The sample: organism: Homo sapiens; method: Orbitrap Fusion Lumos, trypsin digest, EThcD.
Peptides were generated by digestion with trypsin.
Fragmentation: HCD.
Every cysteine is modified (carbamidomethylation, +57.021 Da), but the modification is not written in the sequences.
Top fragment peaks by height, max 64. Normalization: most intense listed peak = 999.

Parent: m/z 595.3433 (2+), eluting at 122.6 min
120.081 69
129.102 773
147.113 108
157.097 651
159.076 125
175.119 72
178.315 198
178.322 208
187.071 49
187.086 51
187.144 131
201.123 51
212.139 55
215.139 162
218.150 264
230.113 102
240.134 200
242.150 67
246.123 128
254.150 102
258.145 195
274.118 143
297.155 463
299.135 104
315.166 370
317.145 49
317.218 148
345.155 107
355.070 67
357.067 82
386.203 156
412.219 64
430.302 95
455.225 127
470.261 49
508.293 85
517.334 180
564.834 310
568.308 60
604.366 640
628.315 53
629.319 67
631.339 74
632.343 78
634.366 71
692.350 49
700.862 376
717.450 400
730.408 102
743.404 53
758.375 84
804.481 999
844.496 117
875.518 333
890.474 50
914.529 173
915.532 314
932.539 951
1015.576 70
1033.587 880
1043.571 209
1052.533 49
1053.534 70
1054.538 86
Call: [+43.0058]-LTGASLSSLVAK
Estimated confidence: highly likely
Close rivals: none
Calculated monoisotopic mass: 1188.6714 Da
Precursor error: +0.5 ppm
Cleavages seen: 11 of 11
Neutral mass: 1188.672 Da
Ions assigned:
- y(1), 147.113
- y(2), 218.150
- y(3), 317.218
- y(4), 430.302
- y(5), 517.334
- y(6), 604.366
- y(7), 717.450
- y(8), 804.481
- y(9), 875.518
- y(10), 932.539
- y(11), 1033.587
- b(1), 157.097
- b(2), 258.145
- b(3), 315.166
- b(4), 386.203
- b(11), 1043.571
- y(2)-17, 201.123
- y(10)-18, 914.529
- y(11)-18, 1015.576
- y(11)-18(2+), 508.293
- b(2)-18, 240.134
- b(3)-18, 297.155
- b(5)-18, 455.225
- b(6)-18, 568.308
- a(1), 129.102
- internal TG, 159.076
- internal TGA, 230.113
- internal TGAS, 317.145